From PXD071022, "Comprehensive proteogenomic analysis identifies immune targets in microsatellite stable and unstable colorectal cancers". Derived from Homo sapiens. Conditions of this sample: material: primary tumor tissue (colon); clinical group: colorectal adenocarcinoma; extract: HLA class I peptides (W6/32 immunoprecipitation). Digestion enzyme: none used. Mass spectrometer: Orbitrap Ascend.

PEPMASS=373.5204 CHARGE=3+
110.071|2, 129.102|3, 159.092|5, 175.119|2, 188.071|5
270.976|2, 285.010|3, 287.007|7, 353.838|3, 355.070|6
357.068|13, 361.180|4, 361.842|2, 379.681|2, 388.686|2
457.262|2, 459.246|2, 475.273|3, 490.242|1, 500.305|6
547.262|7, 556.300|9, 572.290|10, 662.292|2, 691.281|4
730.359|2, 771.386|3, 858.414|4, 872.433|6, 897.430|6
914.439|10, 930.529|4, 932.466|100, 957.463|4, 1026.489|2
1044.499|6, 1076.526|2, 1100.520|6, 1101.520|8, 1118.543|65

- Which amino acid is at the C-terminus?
  W, that is, tryptophan.

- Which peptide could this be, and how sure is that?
  1. GSRRDGERW 0.99

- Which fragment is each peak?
  - 490.242: y3 +ERW
- 547.262: y4 +G
- 662.292: y5 +D
- 457.262: b4
- 572.290: b5 +D
- 379.681: b7^2 +GE
- 957.463: y7-17
- 1044.499: y8-17
- 897.430: b8-17
- 1118.543: p
- 159.092: W immonium

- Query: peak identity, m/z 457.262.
  Peak at m/z 457.262, assigned b4: the first 4 residues (GSRR), charge 1+.